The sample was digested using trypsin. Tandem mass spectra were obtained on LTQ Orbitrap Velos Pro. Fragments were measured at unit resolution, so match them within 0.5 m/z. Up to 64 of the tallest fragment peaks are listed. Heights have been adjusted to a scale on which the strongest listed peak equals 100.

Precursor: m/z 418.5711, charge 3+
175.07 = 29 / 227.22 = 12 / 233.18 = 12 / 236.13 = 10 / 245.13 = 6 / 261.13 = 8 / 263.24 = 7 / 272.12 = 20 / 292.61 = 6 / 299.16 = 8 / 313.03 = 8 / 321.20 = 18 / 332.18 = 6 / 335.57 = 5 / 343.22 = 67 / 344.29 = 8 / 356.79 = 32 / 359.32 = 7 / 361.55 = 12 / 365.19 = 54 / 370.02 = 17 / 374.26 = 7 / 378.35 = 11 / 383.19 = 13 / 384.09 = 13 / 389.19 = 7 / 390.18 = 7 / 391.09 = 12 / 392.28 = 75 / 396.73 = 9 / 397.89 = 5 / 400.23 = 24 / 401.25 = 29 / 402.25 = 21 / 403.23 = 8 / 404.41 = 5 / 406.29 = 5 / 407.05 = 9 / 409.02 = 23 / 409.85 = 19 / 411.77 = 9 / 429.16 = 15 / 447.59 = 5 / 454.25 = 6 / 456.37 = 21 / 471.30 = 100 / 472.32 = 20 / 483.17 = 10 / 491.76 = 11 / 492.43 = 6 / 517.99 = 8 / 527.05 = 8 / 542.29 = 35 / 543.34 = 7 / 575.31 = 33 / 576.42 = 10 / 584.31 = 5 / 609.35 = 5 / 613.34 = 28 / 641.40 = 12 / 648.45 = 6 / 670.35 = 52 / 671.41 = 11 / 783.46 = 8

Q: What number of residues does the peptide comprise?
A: Residue count: 12.

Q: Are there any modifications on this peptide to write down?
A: None.

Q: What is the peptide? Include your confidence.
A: SNQVLAGLQAPR
How sure: very high

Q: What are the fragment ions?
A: 175.07 = y1; 236.13 = y4 2+; 272.12 = y2; 321.20 = y6 2+; 343.22 = y3; 356.79 = y7 2+; 383.19 = b8-H2O 2+; 392.28 = b8 2+; 401.25 = a4; 429.16 = b4; 456.37 = b9 2+; 471.30 = y4; 472.32 = y4 isotope; 491.76 = b10 2+; 527.05 = y10 2+; 542.29 = b5; 543.34 = b5 isotope; 584.31 = y5; 613.34 = b6; 641.40 = y6; 670.35 = b7; 671.41 = b7 isotope; 783.46 = b8

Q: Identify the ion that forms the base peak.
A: m/z 471.30: y4, the last 4 residues (QAPR), charge 1+.

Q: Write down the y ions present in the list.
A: y1, y2, y3, y4, y5, y6, y7 and y10.

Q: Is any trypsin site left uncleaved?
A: Zero missed sites.